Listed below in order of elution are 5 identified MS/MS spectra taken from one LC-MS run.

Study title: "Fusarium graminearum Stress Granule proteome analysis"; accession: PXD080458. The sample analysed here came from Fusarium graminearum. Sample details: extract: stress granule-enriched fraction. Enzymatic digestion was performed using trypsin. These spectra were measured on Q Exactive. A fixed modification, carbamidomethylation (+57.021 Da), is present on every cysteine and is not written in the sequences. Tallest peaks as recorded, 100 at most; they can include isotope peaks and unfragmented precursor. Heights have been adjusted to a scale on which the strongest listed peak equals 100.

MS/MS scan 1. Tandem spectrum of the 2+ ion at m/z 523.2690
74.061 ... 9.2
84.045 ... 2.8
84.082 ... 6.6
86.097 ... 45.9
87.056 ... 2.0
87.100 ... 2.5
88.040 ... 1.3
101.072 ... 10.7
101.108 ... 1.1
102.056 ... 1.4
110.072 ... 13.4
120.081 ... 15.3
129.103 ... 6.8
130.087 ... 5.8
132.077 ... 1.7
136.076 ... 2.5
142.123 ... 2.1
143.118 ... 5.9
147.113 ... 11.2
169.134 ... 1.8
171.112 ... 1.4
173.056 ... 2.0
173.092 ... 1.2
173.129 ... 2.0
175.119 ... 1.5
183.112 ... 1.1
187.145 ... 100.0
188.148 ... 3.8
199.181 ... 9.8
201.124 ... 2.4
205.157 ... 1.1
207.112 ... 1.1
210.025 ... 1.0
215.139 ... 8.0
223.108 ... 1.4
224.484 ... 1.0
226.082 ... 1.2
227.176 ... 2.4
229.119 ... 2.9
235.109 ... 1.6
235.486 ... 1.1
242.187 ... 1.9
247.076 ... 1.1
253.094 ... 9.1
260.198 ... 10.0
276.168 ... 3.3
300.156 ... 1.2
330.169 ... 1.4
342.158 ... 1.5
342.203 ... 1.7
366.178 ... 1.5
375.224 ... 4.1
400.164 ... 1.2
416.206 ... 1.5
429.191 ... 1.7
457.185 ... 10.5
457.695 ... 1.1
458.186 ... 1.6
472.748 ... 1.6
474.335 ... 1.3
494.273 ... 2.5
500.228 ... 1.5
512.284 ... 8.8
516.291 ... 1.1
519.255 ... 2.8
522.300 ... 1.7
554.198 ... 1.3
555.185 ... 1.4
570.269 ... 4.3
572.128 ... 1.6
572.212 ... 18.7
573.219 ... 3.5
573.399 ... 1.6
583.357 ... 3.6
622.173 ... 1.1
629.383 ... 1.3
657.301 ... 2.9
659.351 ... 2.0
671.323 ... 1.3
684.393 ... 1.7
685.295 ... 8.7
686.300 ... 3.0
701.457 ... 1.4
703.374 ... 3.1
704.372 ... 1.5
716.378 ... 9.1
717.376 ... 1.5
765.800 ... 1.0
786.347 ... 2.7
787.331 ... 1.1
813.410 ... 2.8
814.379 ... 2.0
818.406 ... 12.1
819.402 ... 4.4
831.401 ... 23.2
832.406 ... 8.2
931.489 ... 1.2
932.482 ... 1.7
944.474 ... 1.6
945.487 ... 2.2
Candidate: TLDGFHDLK (very high, 99%)
Theoretical neutral mass: 1044.5240 Da
Mass error: -0.5 ppm
Precursor neutral mass: 1044.523 Da
Labelled peaks: a1 (74.06); imm. K-NH3 (84.08); imm. L/I (86.10); imm. L/I isotope (87.10); imm. D (88.04); imm. K (101.11); imm. H (110.07); imm. F (120.08); y1-H2O (129.10); y1-NH3 (130.09); y1 (147.11); internal-DG (173.06); a2 (187.15); a2 isotope (188.15); internal-LD-CO (201.12); b2 (215.14); internal-LD (229.12); y2-H2O (242.19); internal-HD (253.09); y2 (260.20); b3 (330.17); internal-GFH (342.16); internal-HDL (366.18); y3 (375.22); internal-FHD (400.16); y7++ (416.21); internal-DGFH (457.19); internal-DGFH isotope (458.19); y8++ (472.75); y4-H2O (494.27); y4 (512.28); y5 (659.35); b6 (671.32); y6 (716.38); y6 isotope (717.38); b7 (786.35); y7-NH3 (814.38); y7 (831.40); y7 isotope (832.41); y8 (944.47)
Probably mixed in: ILDAINETR [z=2] - y1 (175.12); b2 (227.18); y2 (276.17); b3 (342.20); y4 (519.26); y6 (703.37); y7 (818.41); y8 (931.49)

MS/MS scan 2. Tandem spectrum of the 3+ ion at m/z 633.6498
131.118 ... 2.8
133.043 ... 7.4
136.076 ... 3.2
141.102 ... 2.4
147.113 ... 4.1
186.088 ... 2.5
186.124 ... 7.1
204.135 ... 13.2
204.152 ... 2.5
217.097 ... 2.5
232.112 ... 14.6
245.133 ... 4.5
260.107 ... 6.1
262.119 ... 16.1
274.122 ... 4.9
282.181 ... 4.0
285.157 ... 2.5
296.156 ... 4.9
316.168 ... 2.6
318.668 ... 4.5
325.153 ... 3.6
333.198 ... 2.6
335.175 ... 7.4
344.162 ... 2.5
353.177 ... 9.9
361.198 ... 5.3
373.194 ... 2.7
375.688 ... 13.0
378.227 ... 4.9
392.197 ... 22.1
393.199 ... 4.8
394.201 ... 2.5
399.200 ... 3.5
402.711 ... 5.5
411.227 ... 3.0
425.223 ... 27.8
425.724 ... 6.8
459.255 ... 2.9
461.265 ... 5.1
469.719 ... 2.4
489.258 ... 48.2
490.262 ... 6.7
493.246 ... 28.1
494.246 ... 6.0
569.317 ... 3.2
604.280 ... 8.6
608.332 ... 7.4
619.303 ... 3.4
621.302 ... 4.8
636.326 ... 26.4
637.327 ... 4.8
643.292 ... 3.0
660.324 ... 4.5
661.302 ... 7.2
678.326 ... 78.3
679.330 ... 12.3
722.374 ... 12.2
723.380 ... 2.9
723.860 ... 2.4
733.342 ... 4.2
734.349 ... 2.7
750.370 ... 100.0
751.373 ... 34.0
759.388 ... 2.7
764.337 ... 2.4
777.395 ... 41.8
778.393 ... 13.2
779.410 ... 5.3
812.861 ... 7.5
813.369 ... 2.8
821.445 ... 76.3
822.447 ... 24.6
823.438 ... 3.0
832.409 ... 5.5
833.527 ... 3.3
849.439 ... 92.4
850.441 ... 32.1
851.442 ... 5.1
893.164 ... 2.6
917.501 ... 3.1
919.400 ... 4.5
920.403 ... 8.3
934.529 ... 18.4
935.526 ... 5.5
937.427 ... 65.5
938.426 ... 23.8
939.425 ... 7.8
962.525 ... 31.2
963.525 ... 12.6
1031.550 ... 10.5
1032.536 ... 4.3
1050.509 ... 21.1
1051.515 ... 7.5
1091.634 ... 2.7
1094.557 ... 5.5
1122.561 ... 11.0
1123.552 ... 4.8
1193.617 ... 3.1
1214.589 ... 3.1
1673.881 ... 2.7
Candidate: RGFQFNVICVGQTGMGK (very high, 99%)
Theoretical neutral mass: 1897.9291 Da
Mass error: -0.8 ppm
From protein: Septin-type G domain-containing protein (FUG_LOCUS355997, A0A2H3FXA9)
Precursor neutral mass: 1897.928 Da
Labelled peaks: imm. C(cam) (133.04); y1 (147.11); internal-GQ (186.09); y2-H2O (186.12); y2 (204.14); internal-CV-CO (232.11); b4++ (245.13); internal-CV (260.11); internal-FN (262.12); internal-IC (274.12); internal-VGQ (285.16); b5++ (318.67); y3 (335.18); b3 (361.20); internal-VIC (373.19); b6++ (375.69); y4 (392.20); y4 isotope (393.20); y4 2nd isotope (394.20); b7++ (425.22); b7++ isotope (425.72); a4 (461.27); b4 (489.26); b4 isotope (490.26); y5 (493.25); y5 isotope (494.25); y6-NH3 (604.28); a5 (608.33); b5-NH3 (619.30); y6 (621.30); b5 (636.33); b5 isotope (637.33); y7-NH3 (661.30); y7 (678.33); y7 isotope (679.33); a6 (722.37); a6 isotope (723.38); b6-NH3 (733.34); b6-NH3 isotope (734.35); b6 (750.37); b6 isotope (751.37); y8-H2O (759.39); y8 (777.40); y8 isotope (778.39); a7 (821.45); a7 isotope (822.45); b7-NH3 (832.41); b7 (849.44); b7 isotope (850.44); b7 2nd isotope (851.44); y9-NH3 (920.40); a8 (934.53); a8 isotope (935.53); y9 (937.43); y9 isotope (938.43); y9 2nd isotope (939.43); b8 (962.53); b8 isotope (963.53); y10 (1050.51); y10 isotope (1051.52); a9 (1094.56); b9 (1122.56)

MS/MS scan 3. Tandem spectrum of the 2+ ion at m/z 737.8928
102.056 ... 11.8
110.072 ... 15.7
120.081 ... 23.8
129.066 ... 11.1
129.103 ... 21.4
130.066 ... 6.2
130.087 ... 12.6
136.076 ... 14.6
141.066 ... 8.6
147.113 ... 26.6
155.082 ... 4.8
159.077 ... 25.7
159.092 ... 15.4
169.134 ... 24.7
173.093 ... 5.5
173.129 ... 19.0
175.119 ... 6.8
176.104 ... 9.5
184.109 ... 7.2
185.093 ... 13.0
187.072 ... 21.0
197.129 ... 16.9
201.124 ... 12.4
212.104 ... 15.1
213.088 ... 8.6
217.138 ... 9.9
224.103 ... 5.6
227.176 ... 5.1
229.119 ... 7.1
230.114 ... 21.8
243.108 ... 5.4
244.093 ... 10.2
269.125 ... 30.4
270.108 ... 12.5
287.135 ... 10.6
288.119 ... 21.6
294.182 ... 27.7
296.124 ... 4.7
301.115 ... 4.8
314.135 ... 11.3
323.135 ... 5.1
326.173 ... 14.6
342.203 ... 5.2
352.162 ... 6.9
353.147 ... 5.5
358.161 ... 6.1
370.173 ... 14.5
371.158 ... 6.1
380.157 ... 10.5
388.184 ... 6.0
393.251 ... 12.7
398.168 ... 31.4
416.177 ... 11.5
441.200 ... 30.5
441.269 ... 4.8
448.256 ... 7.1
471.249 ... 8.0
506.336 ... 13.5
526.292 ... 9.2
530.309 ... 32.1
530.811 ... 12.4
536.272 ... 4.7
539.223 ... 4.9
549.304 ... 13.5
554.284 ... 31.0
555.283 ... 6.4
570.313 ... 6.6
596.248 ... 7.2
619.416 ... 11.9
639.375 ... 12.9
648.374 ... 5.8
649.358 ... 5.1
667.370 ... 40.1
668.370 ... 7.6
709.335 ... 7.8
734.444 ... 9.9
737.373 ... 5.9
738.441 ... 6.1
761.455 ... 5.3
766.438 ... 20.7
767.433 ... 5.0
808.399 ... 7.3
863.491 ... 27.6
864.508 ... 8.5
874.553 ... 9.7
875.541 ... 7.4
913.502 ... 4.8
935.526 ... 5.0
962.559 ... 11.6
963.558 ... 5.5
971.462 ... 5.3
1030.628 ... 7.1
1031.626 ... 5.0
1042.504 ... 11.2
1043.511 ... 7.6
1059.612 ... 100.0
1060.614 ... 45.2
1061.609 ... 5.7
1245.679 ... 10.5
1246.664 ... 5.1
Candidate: GATGEPVEDLLVFK (very high, 99%)
Theoretical neutral mass: 1473.7715 Da
Mass error: -0.3 ppm
From protein: Major facilitator superfamily transporter (FUG_LOCUS179081, A0A2H3GPJ4)
Precursor neutral mass: 1473.771 Da
Labelled peaks: imm. E (102.06); imm. F (120.08); b2 (129.07); y1-H2O (129.10); y1-NH3 (130.09); y1 (147.11); b3-H2O (212.10); b3 (230.11); b4-H2O (269.13); internal-TGE-H2O (270.11); b4 (287.14); internal-TGE (288.12); y2 (294.18); internal-EPV (326.17); internal-DLL (342.20); internal-EDL (358.16); a5 (388.18); y3 (393.25); b5-H2O (398.17); b5 (416.18); internal-PVED (441.20); internal-DLLV (441.27); internal-EDLL (471.25); y4 (506.34); y9++ (530.31); y9++ isotope (530.81); internal-PVEDL (554.28); internal-PVEDL isotope (555.28); y5 (619.42); internal-PVEDLL (667.37); internal-PVEDLL isotope (668.37); y6 (734.44); y7 (863.49); y8 (962.56); y8 isotope (963.56); y9 (1059.61); y9 isotope (1060.61); y9 2nd isotope (1061.61); y11 (1245.68)
Probably mixed in: SLDQGVLLVTGPFK [z=2] - b2 (201.12); y4 (448.26); y5 (549.30); y6 (648.37); y7 (761.46); y10 (1030.63)

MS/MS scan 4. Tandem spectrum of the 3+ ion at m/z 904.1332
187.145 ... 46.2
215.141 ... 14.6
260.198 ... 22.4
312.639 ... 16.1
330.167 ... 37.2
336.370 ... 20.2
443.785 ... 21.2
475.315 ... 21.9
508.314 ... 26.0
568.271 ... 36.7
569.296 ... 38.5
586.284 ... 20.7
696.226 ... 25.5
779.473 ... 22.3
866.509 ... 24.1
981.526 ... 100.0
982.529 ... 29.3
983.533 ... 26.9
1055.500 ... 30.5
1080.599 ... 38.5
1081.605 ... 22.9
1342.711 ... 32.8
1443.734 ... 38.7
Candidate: TLDAGQPESVGVITDFVDSGLTTFIK (high, 90%)
Theoretical neutral mass: 2709.3749 Da
Mass error: +1.1 ppm
From protein: Peptide hydrolase (FUG_LOCUS337060, A0A2H3HAW0)
Precursor neutral mass: 2709.378 Da
Labelled peaks: a2 (187.15); b2 (215.14); y2 (260.20); b3 (330.17); y4 (508.31); b6-H2O (568.27); internal-PESVGV (569.30); b6 (586.28); y7 (779.47); y8 (866.51); y9 (981.53); y9 isotope (982.53); y9 2nd isotope (983.53); b11 (1055.50); y10 (1080.60); y10 isotope (1081.61); y12 (1342.71); y13 (1443.73)

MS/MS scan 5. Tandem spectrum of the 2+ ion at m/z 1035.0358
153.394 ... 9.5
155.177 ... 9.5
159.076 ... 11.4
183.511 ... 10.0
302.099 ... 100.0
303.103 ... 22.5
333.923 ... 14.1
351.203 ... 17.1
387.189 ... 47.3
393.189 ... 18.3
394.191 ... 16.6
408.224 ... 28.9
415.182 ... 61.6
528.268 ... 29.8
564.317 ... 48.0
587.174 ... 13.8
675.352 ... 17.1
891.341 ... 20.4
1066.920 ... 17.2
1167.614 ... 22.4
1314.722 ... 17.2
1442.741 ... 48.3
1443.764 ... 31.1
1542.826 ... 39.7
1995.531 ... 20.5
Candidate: DADIIVGAFYQALQGVGGFK (high, 90%)
Theoretical neutral mass: 2068.0629 Da
Mass error: -2.8 ppm
From protein: Diphosphomevalonate decarboxylase ERG19 (ERG19, I1S130)
Precursor neutral mass: 2068.057 Da
Labelled peaks: a2 (159.08); b3 (302.10); b3 isotope (303.10); y3 (351.20); a4 (387.19); y4 (408.22); b4 (415.18); b5 (528.27); y6 (564.32); y7-NH3 (675.35); y11 (1167.61); y14 (1442.74)